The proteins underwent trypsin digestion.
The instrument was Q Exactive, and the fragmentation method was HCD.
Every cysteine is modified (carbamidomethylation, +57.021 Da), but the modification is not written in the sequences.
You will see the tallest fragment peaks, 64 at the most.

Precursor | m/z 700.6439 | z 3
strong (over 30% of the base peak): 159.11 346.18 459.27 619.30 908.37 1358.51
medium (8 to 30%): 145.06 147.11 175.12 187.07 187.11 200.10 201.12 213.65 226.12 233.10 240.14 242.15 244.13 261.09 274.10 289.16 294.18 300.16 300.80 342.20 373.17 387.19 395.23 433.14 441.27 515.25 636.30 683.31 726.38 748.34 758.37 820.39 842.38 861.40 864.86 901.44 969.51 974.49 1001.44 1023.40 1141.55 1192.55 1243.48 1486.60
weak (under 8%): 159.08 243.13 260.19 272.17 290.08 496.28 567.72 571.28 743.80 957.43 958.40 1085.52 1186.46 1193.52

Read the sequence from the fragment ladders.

A neutral mass of 2098.910 Da follows from the precursor at m/z 700.6439 with charge 3+.

y ladder (C-terminus first), start = water + proton (19.018):
y1 175.12: +156.10 = R
y? 289.16: +114.04 = possibly N, or G + G
y? 346.18: +57.02 = G
y? 459.27: +113.09 = L/I
y? 619.30: +160.03 = C(+57.02)
y? 748.34: +129.04 = E
y? 908.37: +160.03 = C(+57.02)
y? 1023.40: +115.03 = D
y? 1186.46: +163.06 = Y
y? 1243.48: +57.02 = G
y? 1358.51: +115.03 = possibly D
y? 1486.60: +128.09 = K
What is left from the last y ion to MH+: 613.32 = a gap, left open

The b series goes from the N-terminus, and its starting value is a proton (1.007):
b2 187.11: +186.10 = a gap, perhaps S + V
b3 244.13: +57.02 = G
b4 373.17: +129.04 = E
b? 1192.55: +819.38 = a gap, left open

Between the cleavages of b 373.17 and y 1486.60, by the precursor mass: 241.15 = a gap, perhaps L/I + Q

Putting the steps together: [186.10]GE[241.15]K[115.03]GYDCECLG[114.04]R. This is not a full sequence. Mass does not tell L from I, so L stands for either.

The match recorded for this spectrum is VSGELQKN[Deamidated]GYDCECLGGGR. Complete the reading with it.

Gap 186.10 -> VS (186.100)
Gap 241.15 -> LQ (241.143)
Gap 115.03 -> N[Deamidated] (115.027)
Gap 114.04 -> GG (114.043)
The peptide's calculated mass is 2098.905 Da.

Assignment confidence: 98%
Fragment ions: 145.06 [int(SG)], 159.08 [int(GE-CO)], 159.11 [a2], 175.12 [y1], 187.07 [int(GE)], 187.11 [b2], 226.12 [b3-H2O], 242.15 [int(LQ)], 243.13 [int(EL)], 244.13 [b3], 274.10 [int(SGE)], 289.16 [y3], 290.08 [int(CE)], 300.16 [int(GEL)], 346.18 [y4], 373.17 [b4], 387.19 [int(SGEL)], 459.27 [y5], 619.30 [y6], 743.80 [y13++], 748.34 [y7], 908.37 [y8], 1023.40 [y9], 1186.46 [y10], 1192.55 [b11], 1243.48 [y11], 1358.51 [y12], 1486.60 [y13]